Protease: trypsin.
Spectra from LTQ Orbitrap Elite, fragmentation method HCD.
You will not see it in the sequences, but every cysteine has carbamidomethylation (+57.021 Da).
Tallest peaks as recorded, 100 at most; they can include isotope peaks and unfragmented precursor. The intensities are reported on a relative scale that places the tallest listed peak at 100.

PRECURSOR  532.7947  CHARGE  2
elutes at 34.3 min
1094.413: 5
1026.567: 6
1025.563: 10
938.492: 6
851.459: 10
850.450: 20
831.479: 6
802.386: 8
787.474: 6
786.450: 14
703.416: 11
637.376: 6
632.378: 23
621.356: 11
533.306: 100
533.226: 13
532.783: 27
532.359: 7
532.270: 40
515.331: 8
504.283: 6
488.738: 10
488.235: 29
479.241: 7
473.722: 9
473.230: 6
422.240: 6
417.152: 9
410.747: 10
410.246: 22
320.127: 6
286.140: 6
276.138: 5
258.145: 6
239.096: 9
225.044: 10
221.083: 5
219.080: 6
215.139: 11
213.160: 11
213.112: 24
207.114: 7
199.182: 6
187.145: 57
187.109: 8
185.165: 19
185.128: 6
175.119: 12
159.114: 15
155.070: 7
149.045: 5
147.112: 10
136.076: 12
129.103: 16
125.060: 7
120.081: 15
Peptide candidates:
1) TIM[Oxidation]APLFQK	99%
Modified residues: oxidation on M3 | Calculated monoisotopic mass: 1063.5736 Da | Precursor mass error: +1.2 ppm | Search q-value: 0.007 | Residues whose order the peaks leave open: T1-I2, P5-L6, F7-Q8
Labelled peaks:
mz,ion
147.112,y1
422.240,y3
632.378,y5
703.416,y6
850.450,y7
215.139,b2
129.103,y1-H2O
258.145,y2-NH3
786.450,y7-CH4SO
187.145,a2
120.081,immonium F
851.459,y7 13C